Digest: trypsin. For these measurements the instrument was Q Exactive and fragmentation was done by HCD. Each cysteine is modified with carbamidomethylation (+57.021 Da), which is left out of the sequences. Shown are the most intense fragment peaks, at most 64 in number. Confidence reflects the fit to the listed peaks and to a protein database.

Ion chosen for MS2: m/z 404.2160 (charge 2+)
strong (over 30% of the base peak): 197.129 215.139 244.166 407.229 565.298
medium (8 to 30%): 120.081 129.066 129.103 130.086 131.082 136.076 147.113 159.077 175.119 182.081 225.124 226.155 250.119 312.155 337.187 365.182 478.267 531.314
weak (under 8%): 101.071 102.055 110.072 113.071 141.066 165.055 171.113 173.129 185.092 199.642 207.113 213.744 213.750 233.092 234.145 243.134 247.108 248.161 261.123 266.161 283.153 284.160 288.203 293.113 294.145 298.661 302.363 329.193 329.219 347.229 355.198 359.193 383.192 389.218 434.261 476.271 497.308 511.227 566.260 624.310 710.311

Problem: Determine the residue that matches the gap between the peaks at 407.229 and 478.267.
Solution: The interval measures 71.038 and matches alanine (A), residue mass 71.037.

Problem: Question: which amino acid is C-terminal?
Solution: Lysine (K).

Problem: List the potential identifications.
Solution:
#1 ELSAYPK (prob. 0.99)

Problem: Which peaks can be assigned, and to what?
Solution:
147.113: y1
244.166: y2
407.229: y3
478.267: y4
565.298: y5
283.153: y5^2
243.134: b2
129.103: y1-H2O
130.086: y1-NH3
226.155: y2-H2O
389.218: y3-H2O
225.124: b2-H2O
312.155: b3-H2O
383.192: b4-H2O
102.055: a1
215.139: a2
131.082: SA-CO internal
141.066: SA-H2O internal
159.077: SA internal
261.123: YP internal
136.076: imm. Y

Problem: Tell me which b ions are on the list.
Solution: b2.